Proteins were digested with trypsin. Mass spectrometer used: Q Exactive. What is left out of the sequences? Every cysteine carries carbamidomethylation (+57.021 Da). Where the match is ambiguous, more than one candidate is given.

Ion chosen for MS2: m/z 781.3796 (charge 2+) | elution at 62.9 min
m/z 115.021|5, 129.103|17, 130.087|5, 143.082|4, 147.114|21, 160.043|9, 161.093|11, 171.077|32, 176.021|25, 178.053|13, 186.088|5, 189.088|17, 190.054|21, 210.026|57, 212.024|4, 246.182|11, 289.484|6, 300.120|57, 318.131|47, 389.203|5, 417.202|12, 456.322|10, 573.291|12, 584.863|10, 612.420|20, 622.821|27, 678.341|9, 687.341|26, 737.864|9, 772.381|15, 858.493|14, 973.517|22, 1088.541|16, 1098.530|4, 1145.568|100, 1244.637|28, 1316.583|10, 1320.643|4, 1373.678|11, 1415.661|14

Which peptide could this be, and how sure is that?
STEVGDDMDRPLVK - almost certain

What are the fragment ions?
129.103  y1-18
130.087  y1-17
147.114  y1
161.093  a2
171.077  b2-18
189.088  b2
246.182  y2
300.120  b3-18
318.131  b3
389.203  a4
417.202  b4
456.322  y4
573.291  y10^2
612.420  y5
622.821  y11^2
678.341  y12-18^2
687.341  y12^2
737.864  y13^2
772.381  p-18^2
858.493  y7
973.517  y8
1088.541  y9
1145.568  y10
1244.637  y11
1316.583  b12
1373.678  y12
1415.661  b13

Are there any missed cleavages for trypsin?
No missed cleavages.

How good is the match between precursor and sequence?
-0.5 ppm, based on a calculated m/z of 781.3800.